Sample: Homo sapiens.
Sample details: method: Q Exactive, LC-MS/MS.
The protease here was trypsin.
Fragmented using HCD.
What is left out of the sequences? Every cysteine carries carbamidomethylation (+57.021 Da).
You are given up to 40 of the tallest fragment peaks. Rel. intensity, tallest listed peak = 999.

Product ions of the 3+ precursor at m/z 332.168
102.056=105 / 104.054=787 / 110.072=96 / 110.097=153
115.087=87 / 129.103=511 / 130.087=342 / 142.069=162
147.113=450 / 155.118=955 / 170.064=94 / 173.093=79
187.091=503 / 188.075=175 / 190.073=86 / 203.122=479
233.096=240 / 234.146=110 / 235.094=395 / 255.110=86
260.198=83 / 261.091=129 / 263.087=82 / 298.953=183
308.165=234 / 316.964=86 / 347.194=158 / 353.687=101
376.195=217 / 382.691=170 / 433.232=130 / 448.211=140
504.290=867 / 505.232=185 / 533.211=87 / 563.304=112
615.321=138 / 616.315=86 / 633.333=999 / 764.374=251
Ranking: {"VMMEGGRSK": "confident"}
Modified residues: none | Residues whose order the peaks leave open: G5-R7
Assigned peaks:
imm(E): 102.06
imm(M): 104.05
y1-H2O: 129.10
y1-NH3: 130.09
y1: 147.11
a2: 203.12
internal ME-CO: 233.10
y2: 234.15
internal MM-CO: 235.09
internal ME: 261.09
internal MM: 263.09
y6-H2O(2+): 308.17
y7(2+): 382.69
y8(2+): 448.21
y5: 504.29
y6-H2O: 615.32
y6: 633.33
y7: 764.37